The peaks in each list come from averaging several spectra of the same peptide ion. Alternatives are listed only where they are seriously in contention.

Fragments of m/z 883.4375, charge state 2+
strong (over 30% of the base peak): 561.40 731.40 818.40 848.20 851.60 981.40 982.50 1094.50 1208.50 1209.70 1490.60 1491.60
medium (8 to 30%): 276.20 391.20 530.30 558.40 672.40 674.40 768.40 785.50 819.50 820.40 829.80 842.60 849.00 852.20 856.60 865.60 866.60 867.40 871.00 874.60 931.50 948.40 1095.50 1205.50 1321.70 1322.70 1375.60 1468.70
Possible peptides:
1. APEM(ox)INLYSGLGIDEK: 0.99
Mods: oxidation on M4; Explained intensity: 76%; Protein: Serine/threonine-protein kinase ppk29 (ppk29, Q9USS2); Order not shown by the fragments: P2-E3, G12-I13, E15-K16
Assignments:
276.20,y2
391.20,y3
530.30,a5
558.40,b5
561.40,y5
672.40,b6
674.40,y6
731.40,y7
768.40,b7-17
785.50,b7
818.40,y8
819.50,y8 M+1
848.20,y15^2
874.60,precursor-18^2
931.50,b8-17
948.40,b8
981.40,y9
982.50,y9 M+1
1094.50,y10
1095.50,y10 M+1
1205.50,b11
1208.50,y11
1209.70,y11 M+1
1321.70,y12
1322.70,y12 M+1
1375.60,b13
1468.70,y13
1490.60,b14
1491.60,b14 M+1

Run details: The sample was taken from Schizosaccharomyces pombe. MS2 fragmentation method: CID. Fragment m/z values are accurate only to about 0.5.